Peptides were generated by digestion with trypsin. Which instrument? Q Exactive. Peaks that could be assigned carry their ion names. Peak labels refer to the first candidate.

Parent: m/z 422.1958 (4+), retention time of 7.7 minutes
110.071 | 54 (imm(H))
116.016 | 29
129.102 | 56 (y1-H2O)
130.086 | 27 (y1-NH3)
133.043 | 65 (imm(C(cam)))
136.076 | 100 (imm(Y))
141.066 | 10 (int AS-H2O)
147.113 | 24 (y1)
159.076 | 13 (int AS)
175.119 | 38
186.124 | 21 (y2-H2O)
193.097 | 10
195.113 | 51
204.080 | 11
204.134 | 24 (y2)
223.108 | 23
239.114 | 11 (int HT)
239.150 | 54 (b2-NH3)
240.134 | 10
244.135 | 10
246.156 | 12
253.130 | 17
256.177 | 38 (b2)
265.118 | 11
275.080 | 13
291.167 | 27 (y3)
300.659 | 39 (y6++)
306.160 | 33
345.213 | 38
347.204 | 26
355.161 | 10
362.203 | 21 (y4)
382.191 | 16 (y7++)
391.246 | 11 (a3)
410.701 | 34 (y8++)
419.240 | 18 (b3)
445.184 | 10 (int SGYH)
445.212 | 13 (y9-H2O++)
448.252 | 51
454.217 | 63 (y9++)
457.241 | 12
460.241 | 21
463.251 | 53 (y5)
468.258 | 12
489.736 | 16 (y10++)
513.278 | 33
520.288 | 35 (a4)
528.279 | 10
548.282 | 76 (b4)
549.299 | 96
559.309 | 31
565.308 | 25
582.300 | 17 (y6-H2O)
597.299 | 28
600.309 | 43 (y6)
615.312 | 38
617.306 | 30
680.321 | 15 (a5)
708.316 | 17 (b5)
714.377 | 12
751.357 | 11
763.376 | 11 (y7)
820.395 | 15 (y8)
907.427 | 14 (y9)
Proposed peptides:
* VRYEC(cam)ASGYHTASGK | 0.99
PTMs: carbamidomethylation on C5
Chemical formula: C71H108N22O24S
Monoisotopic mass: 1684.7628 Da
Precursor mass error: -5.1 ppm
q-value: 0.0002
Measured neutral mass: 1684.754 Da
Order not fixed by the main ion series: V1-R2